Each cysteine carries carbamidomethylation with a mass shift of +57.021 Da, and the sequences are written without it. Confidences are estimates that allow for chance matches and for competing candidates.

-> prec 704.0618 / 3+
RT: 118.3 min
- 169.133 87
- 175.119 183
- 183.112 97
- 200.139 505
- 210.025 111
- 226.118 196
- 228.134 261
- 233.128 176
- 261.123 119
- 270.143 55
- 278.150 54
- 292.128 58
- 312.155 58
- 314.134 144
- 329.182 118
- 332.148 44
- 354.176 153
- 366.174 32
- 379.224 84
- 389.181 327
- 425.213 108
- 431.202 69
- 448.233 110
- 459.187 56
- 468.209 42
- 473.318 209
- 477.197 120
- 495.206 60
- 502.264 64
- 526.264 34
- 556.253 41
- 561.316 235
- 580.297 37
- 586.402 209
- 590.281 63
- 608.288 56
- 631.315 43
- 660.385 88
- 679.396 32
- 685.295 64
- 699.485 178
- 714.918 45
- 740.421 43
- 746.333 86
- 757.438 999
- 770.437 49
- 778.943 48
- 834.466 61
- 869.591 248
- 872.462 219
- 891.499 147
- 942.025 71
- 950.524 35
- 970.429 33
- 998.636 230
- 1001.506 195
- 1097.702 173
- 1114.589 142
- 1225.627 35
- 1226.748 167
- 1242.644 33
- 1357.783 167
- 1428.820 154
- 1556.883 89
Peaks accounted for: 200.139 -> a2 | 228.134 -> b2 | 869.591 -> y8 | 998.636 -> y9 | 473.318 -> y4 | 586.402 -> y5 | 226.118 -> internal PQ | 175.119 -> y1 | 699.485 -> y6 | 1097.702 -> y10 | 1357.783 -> y12 | 1226.748 -> y11 | 1428.820 -> y13 | 354.176 -> internal PQQ | 891.499 -> y16^2+ | 329.182 -> b3 | 425.213 -> internal PQQA | 1556.883 -> y14 | 942.025 -> y17^2+ | 685.295 -> internal PQQAME | 834.466 -> y15-17^2+ | 312.155 -> b3-17 | 770.437 -> y14-17^2+ | 778.943 -> y14^2+ | 714.918 -> y13^2+ | 556.253 -> internal PQQAM | 679.396 -> y12^2+
Best match: NITPQQAMEVEGLLLGLKR, 0.99
PTMs: none
Elemental formula: C92H160N26O28S
Precursor mass error: +0.9 ppm
Share of listed intensity explained: 48%
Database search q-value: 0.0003
Organism: Salmo salar
Residues whose order the peaks leave open: N1-I2, P4-Q5, G12-L13, G16-K18

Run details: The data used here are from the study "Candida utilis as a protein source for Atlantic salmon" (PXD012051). Derived from Salmo salar. The sample: material: blood plasma. Protein digestion was performed with trypsin. Instrument for these spectra: Q Exactive.